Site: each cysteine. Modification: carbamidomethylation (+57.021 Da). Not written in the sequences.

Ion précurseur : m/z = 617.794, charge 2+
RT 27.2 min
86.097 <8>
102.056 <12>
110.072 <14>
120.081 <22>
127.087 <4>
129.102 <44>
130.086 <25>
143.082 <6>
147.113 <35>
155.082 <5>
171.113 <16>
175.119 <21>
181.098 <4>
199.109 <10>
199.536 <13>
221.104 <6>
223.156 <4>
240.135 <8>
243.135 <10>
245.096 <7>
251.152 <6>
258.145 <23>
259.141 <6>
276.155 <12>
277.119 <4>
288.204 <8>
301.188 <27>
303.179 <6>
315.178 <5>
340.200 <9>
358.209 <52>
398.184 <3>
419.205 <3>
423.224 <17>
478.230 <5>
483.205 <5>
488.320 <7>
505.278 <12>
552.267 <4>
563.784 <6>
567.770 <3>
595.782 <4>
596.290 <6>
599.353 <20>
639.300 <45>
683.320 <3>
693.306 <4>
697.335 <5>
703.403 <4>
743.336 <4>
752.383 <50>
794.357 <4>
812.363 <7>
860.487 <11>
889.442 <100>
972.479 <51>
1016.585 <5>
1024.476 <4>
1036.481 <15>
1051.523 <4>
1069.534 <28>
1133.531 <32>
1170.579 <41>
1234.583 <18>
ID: TPM[Oxidation]HLSEFEK
Conf.: 0.99
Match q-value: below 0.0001
Source protein: Pyruvate, phosphate dikinase (ppdK, A0A0B7GVS2)
Residues: 302-311
Observed mass: 1233.573 Da
Stretches of unproven order: none
Ions assigned: 86.097 Imm-L/I; 102.056 Imm-E; 110.072 Imm-H; 120.081 Imm-F; 129.102 y1-H2O; 130.086 y1-NH3; 147.113 y1; 171.113 a2; 181.098 b2-H2O; 199.109 b2; 223.156 internal-HL-CO; 245.096 internal-PM[Oxidation]; 251.152 internal-HL; 258.145 y2-H2O; 276.155 y2; 277.119 internal-EF; 398.184 internal-M[Oxidation]HL; 419.205 b4-CH4SO; 423.224 y3; 483.205 b4; 552.267 y4; 596.290 b5; 639.300 y5; 683.320 b6; 752.383 y6; 794.357 b7-H2O; 812.363 b7; 889.442 y7; 972.479 y8-CH4SO; 1024.476 b9-CH4SO; 1036.481 y8; 1069.534 y9-CH4SO; 1133.531 y9; 1234.583 parent

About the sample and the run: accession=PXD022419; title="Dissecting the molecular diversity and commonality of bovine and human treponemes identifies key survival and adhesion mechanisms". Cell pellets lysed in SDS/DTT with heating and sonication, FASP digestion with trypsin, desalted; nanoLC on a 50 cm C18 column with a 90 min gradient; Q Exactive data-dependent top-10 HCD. Conditions of this sample: organism: Treponema phagedenis; material: cell pellet. The enzyme used for digestion was trypsin. MS instrument: Q Exactive.